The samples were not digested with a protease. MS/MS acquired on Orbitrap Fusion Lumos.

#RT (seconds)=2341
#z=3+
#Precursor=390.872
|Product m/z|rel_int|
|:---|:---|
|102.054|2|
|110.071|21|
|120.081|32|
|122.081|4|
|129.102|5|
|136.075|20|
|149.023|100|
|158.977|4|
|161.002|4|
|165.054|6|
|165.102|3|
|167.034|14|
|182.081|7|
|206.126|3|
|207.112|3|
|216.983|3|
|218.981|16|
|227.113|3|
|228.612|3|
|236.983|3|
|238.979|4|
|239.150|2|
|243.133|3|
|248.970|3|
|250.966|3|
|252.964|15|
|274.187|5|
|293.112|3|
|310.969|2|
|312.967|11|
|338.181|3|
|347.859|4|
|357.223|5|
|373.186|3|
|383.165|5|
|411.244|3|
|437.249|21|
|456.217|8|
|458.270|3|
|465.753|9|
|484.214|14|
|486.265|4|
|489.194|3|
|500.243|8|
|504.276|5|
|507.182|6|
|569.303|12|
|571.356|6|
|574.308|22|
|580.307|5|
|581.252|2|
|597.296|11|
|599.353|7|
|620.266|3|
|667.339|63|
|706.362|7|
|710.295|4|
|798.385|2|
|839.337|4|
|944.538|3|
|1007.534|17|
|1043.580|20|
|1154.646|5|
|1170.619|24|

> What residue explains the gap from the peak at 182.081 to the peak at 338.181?
The interval measures 156.100 and matches arginine (R), residue mass 156.101.

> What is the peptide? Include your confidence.
1. [-17.0265]-QDRTLHVRY - 99%

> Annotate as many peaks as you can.
182.081 [y1 +Y], 338.181 [y2 +R], 437.249 [y3 +V], 574.308 [y4 +H], 944.538 [y7 +RTL], 383.165 [b3 +[-17.0265]-QDR], 484.214 [b4 +T], 597.296 [b5 +L], 486.265 [b8-H2O(2+)], 456.217 [a4], 569.303 [a5], 110.071 [imm(H)], 136.075 [imm(Y)]

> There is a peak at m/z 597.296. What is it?
The identity of the m/z 597.296 peak is b5: the first 5 residues (QDRTL), charge 1+.